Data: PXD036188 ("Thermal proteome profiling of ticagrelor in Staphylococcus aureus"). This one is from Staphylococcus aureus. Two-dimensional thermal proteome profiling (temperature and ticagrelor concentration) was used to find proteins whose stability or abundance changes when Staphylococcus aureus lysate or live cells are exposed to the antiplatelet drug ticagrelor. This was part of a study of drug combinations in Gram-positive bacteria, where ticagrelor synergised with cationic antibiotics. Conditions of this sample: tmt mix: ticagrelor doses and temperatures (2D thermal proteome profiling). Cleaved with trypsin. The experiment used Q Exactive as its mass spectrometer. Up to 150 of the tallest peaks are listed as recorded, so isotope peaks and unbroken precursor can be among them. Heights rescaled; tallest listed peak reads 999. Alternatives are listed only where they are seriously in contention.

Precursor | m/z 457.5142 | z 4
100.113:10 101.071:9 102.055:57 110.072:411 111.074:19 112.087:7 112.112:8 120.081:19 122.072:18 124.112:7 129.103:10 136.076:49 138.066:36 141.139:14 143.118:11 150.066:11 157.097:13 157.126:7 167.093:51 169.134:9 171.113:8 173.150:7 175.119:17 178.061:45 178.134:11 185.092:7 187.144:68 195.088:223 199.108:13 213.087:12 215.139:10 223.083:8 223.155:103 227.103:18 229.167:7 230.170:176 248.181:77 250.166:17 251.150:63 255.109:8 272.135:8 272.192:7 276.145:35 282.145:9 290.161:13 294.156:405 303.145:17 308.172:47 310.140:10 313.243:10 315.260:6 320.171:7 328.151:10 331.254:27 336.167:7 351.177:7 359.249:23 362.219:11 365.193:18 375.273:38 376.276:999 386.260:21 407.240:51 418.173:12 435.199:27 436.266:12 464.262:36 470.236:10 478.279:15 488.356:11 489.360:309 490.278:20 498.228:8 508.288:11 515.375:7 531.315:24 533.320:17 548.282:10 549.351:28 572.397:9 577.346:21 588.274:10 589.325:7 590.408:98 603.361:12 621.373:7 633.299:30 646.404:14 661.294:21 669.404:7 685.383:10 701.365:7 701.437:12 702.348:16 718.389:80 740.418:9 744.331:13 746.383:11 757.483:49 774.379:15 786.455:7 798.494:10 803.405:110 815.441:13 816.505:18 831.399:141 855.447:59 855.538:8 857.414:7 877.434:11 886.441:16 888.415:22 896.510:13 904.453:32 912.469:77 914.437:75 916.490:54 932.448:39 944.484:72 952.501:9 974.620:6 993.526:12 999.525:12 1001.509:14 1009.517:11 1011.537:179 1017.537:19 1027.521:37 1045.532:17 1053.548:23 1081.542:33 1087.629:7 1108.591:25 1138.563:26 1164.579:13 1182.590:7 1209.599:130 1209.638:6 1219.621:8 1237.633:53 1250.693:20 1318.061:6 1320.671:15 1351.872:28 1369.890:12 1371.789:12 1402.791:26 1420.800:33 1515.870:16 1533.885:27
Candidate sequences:
  VGHIGLYRDPETLK[TMT6plex] | 99%
Intensity explained: 65% | Backbone bonds with an ion: 12 of 13 | Protein match: Uracil phosphoribosyltransferase (upp, P67395) | Location: 97-110 | Order taken from the database: V1-G2
Matched peaks: 102.055 is immonium E, 110.072 is immonium H, 111.074 is immonium H isotope, 112.087 is immonium R-NH3, 136.076 is immonium Y, 143.118 is int IG-CO, 157.097 is b2, 167.093 is int GH-CO, 171.113 is int IG, 185.092 is int DP-CO, 187.144 is int TL-CO, 195.088 is int GH, 199.108 is int PE-CO, 213.087 is int DP, 215.139 is int TL, 223.155 is int HI-CO, 227.103 is int PE, 230.170 is tag ion, 251.150 is int HI, 272.135 is int RD, 276.145 is b3-H2O, 294.156 is b3, 308.172 is int GHI, 310.140 is int PET-H2O, 320.171 is int YR, 328.151 is int PET, 359.249 is y1-NH3, 365.193 is int GHIG, 376.276 is y1, 407.240 is b4, 435.199 is int YRD, 436.266 is a5, 464.262 is b5, 489.360 is y2, 490.278 is int GLYR, 498.228 is int RDPE, 548.282 is int LYRD, 549.351 is a6, 572.397 is y3-H2O, 577.346 is b6, 590.408 is y3, 701.437 is y4-H2O, 798.494 is y5-H2O, 816.505 is y5, 896.510 is b8, 993.526 is b9-H2O, 1011.537 is b9, 1087.629 is y7, 1108.591 is b10, 1209.638 is a11, 1219.621 is b11-H2O, 1237.633 is b11, 1250.693 is y8, 1320.671 is b12-H2O, 1402.791 is y10-H2O, 1420.800 is y10, 1515.870 is y11-H2O, 1533.885 is y11